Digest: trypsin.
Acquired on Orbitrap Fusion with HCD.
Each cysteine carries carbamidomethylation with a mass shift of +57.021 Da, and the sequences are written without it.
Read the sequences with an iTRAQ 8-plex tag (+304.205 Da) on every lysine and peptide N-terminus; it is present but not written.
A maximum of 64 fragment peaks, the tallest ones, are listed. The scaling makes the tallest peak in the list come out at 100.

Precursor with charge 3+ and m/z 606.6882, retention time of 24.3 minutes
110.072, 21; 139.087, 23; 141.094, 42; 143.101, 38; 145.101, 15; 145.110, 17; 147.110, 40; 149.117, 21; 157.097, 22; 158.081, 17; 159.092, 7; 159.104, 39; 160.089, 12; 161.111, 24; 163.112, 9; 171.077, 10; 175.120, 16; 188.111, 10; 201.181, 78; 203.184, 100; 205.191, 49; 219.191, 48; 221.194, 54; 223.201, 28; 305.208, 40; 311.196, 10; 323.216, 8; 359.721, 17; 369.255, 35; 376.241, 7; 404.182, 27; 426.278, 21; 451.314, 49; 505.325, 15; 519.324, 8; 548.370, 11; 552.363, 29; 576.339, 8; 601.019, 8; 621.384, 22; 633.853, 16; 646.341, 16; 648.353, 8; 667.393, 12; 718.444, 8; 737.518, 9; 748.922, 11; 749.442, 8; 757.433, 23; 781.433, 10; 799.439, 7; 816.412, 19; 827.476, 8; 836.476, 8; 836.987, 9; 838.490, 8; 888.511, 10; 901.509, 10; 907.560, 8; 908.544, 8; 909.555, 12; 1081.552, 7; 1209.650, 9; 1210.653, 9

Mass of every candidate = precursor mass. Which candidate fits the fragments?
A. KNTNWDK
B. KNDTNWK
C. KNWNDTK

Selected: C, KNWNDTK.

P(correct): 0.99
Explained peaks: 451.314 (y1+ +K), 552.363 (y2+ +T), 667.393 (y3+ +D), 781.433 (y4+ +N), 1081.552 (y6+ +NW), 737.518 (b1+ +K), 369.255 (b1++), 426.278 (b2++ +N), 519.324 (b3++ +W), 576.339 (b4++ +N), 633.853 (b5++ +D), 601.019 (parent-NH3+++), 159.092 (immonium W)